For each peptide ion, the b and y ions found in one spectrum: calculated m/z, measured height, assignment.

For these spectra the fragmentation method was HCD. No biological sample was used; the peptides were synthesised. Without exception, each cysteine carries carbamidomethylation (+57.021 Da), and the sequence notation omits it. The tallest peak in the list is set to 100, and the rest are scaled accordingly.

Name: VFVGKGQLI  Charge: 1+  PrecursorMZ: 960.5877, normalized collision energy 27
> 247.144 <44> b2+
> 346.213 <18> b3+
> 403.234 <18> b4+
> 531.329 <27> b5+
> 558.361 <29> y5+
> 588.350 <31> b6+
> 615.382 <71> y6+
> 714.451 <46> y7+
> 716.409 <88> b7+
> 829.493 <100> b8+
> 861.519 <11> y8+

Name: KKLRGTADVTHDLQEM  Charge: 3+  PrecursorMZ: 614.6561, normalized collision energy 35
> 129.102 <41> b2++
> 150.058 <59> y1+
> 257.197 <2> b2+
> 279.101 <4> y2+
> 378.248 <2> b7++
> 407.159 <2> y3+
> 435.761 <8> b8++
> 485.296 <10> b9++
> 526.382 <2> b4+
> 535.819 <11> b10++
> 604.349 <14> b11++
> 661.862 <100> b12++
> 718.404 <45> b13++
> 782.434 <31> b14++
> 846.955 <12> b15++
> 857.433 <2> y15++
> 870.516 <14> b8+
> 969.584 <6> b9+
> 1070.632 <6> b10+
> 1207.691 <1> b11+

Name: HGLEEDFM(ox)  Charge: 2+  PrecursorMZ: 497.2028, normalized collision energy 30
> 166.053 <100> y1+
> 195.088 <13> b2+
> 219.111 <2> b4++
> 308.172 <10> b3+
> 313.122 <24> y2+
> 428.149 <1> y3+
> 437.214 <15> b4+
> 566.257 <13> b5+
> 681.284 <56> b6+
> 828.352 <30> b7+

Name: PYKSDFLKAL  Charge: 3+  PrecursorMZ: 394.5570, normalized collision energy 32
> 132.102 <100> y1+
> 195.113 <3> b3++
> 203.139 <36> y2+
> 238.629 <4> b4++
> 261.123 <25> b2+
> 296.142 <35> b5++
> 296.197 <4> y5++
> 331.234 <66> y3+
> 369.676 <10> b6++
> 389.218 <16> b3+
> 444.318 <29> y4+
> 461.274 <17> y8++
> 476.250 <16> b4+
> 490.266 <4> b8++
> 525.785 <5> b9++
> 542.805 <9> y9++
> 591.386 <5> y5+
> 706.413 <3> y6+
> 738.346 <19> b6+
> 793.445 <24> y7+
> 851.430 <19> b7+
> 921.540 <4> y8+

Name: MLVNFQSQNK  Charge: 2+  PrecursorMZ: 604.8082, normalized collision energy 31
> 147.113 <7> y1+
> 245.132 <100> b2+
> 261.156 <12> y2+
> 344.200 <13> b3+
> 376.190 <2> y6++
> 389.214 <6> y3+
> 433.212 <2> y7++
> 458.243 <5> b4+
> 476.246 <45> y4+
> 482.746 <3> y8++
> 604.305 <31> y5+
> 605.312 <13> b5+
> 733.370 <2> b6+
> 751.373 <41> y6+
> 865.416 <87> y7+
> 948.461 <3> b8+
> 964.485 <90> y8+
> 1077.569 <15> y9+

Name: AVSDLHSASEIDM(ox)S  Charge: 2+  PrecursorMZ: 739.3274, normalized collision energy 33
> 171.113 <68> b2+
> 253.085 <100> y2+
> 258.145 <8> b3+
> 368.112 <58> y3+
> 373.172 <23> b4+
> 481.196 <10> y4+
> 486.256 <12> b5+
> 499.233 <7> b10++
> 555.775 <2> b11++
> 613.288 <9> b12++
> 623.315 <64> b6+
> 710.347 <46> b7+
> 781.384 <45> b8+
> 868.416 <33> b9+
> 992.399 <3> y9+
> 997.458 <99> b10+
> 1105.483 <3> y10+
> 1110.543 <39> b11+
> 1225.570 <58> b12+
> 1307.542 <7> y12+

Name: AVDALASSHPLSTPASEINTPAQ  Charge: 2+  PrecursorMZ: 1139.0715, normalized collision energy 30
> 147.076 <28> y1+
> 171.113 <2> b2+
> 218.114 <17> y2+
> 286.140 <6> b3+
> 315.166 <100> y3+
> 357.177 <9> b4+
> 416.214 <17> y4+
> 470.261 <5> b5+
> 530.257 <2> y5+
> 541.298 <4> b6+
> 628.330 <1> b7+
> 643.341 <1> y6+
> 709.867 <1> b15++
> 753.383 <1> b16++
> 825.410 <2> y16++
> 852.421 <11> b9+
> 949.474 <2> b10+
> 981.992 <3> b20++
> 1027.505 <3> y10+
> 1062.558 <6> b11+
> 1149.590 <4> b12+
> 1250.638 <11> b13+
> 1418.727 <5> b15+
> 1505.759 <2> b16+
> 1634.802 <5> b17+
> 1747.886 <5> b18+
> 1861.929 <3> b19+
> 1962.977 <4> b20+

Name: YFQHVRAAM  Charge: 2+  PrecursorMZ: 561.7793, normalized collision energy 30
> 150.058 <11> y1+
> 221.095 <8> y2+
> 311.139 <24> b2+
> 342.684 <21> y6++
> 406.713 <18> y7++
> 416.217 <19> b6++
> 439.198 <13> b3+
> 448.234 <40> y4+
> 451.735 <23> b7++
> 480.248 <52> y8++
> 487.254 <41> b8++
> 547.302 <49> y5+
> 576.257 <14> b4+
> 675.325 <7> b5+
> 684.361 <100> y6+
> 812.420 <77> y7+
> 959.488 <11> y8+
> 973.500 <4> b8+

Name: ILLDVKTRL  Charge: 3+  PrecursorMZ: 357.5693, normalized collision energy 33
> 227.175 <21> b2+
> 259.176 <9> y4++
> 288.203 <5> y2+
> 308.711 <30> y5++
> 366.224 <32> y6++
> 389.251 <55> y3+
> 422.766 <25> y7++
> 479.308 <6> y8++
> 517.346 <84> y4+
> 616.414 <54> y5+
> 731.441 <100> y6+
> 844.525 <15> y7+

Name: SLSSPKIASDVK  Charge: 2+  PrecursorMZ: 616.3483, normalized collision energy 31
> 147.113 <79> y1+
> 201.123 <56> b2+
> 246.181 <100> y2+
> 288.155 <15> b3+
> 361.208 <4> y3+
> 375.187 <3> b4+
> 380.732 <3> y7++
> 429.258 <24> y8++
> 448.240 <10> y4+
> 472.240 <2> b5+
> 472.774 <23> y9++
> 493.761 <4> b10++
> 516.290 <41> y10++
> 519.277 <16> y5+
> 543.295 <2> b11++
> 572.832 <11> y11++
> 600.335 <4> b6+
> 632.361 <17> y6+
> 713.419 <16> b7+
> 760.456 <6> y7+
> 784.456 <8> b8+
> 857.509 <59> y8+
> 871.488 <5> b9+
> 944.541 <14> y9+
> 986.515 <89> b10+
> 1031.573 <55> y10+
> 1085.584 <24> b11+

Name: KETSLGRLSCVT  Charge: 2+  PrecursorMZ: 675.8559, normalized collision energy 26
> 120.066 <6> y1+
> 219.134 <4> y2+
> 258.145 <9> b2+
> 359.193 <7> b3+
> 379.165 <4> y3+
> 446.225 <1> b4+
> 466.197 <2> y4+
> 486.777 <2> b9++
> 559.309 <6> b5+
> 566.793 <32> b10++
> 579.281 <1> y5+
> 611.808 <2> y11++
> 616.330 <100> b6+
> 735.382 <2> y6+
> 772.431 <3> b7+
> 792.403 <18> y7+
> 885.515 <4> b8+
> 905.487 <6> y8+
> 972.547 <3> b9+
> 992.519 <11> y9+
> 1093.567 <32> y10+
> 1132.578 <2> b10+
> 1222.610 <20> y11+

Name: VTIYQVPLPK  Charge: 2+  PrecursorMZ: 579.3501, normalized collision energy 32
> 147.113 <18> y1+
> 201.123 <63> b2+
> 244.166 <82> y2+
> 314.207 <5> b3+
> 357.250 <4> y3+
> 422.750 <11> y7++
> 454.302 <100> y4+
> 479.292 <3> y8++
> 553.371 <27> y5+
> 681.429 <43> y6+
> 704.398 <2> b6+
> 844.493 <89> y7+
> 957.577 <42> y8+
> 1058.625 <12> y9+

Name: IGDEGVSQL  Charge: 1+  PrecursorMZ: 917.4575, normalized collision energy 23
> 260.160 <5> y2+
> 286.140 <14> b3+
> 347.193 <14> y3+
> 415.182 <8> b4+
> 446.261 <4> y4+
> 472.204 <6> b5+
> 503.282 <21> y5+
> 571.272 <100> b6+
> 632.325 <9> y6+
> 658.304 <27> b7+
> 747.352 <11> y7+
> 786.363 <75> b8+
> 804.373 <9> y8+

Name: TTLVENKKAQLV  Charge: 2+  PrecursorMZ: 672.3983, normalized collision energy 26
> 203.103 <56> b2+
> 231.170 <18> y2+
> 316.187 <63> b3+
> 359.229 <10> y3+
> 415.255 <39> b4+
> 465.274 <10> y8++
> 514.809 <44> y9++
> 544.298 <17> b5+
> 557.317 <49> b10++
> 558.361 <25> y5+
> 571.351 <98> y10++
> 613.859 <100> b11++
> 621.874 <39> y11++
> 686.456 <19> y6+
> 800.499 <44> y7+
> 914.531 <19> b8+
> 929.541 <98> y8+
> 985.568 <24> b9+
> 1028.610 <65> y9+
> 1113.626 <18> b10+
> 1141.694 <31> y10+